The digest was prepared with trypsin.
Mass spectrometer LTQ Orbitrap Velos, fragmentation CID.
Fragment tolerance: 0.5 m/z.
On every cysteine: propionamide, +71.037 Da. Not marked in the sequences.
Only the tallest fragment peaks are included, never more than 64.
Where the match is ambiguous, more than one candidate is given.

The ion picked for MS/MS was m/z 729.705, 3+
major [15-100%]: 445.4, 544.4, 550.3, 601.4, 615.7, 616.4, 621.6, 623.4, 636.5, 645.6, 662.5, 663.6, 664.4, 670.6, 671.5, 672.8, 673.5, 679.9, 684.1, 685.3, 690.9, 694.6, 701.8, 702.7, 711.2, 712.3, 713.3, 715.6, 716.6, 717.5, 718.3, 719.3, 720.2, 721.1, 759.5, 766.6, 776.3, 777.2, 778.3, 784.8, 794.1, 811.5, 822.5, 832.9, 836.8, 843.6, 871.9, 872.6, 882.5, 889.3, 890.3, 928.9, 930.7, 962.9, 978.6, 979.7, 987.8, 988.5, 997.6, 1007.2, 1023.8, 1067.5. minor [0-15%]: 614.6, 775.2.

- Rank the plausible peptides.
  VNSYSEVHDSILLEGVNVGR (confidence 99%)

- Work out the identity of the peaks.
  445.4 → y4
544.4 → y5
601.4 → y6
843.6 → y8
636.5 → y12²⁺
987.8 → y18²⁺
616.4 → b11²⁺
672.8 → b12²⁺
794.1 → b14²⁺
822.5 → b15²⁺
871.9 → b16²⁺
978.6 → b18²⁺
1007.2 → b19²⁺

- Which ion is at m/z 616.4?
  m/z 616.4 corresponds to b11²⁺, i.e. the first 11 residues (VNSYSEVHDSI), charge 2+.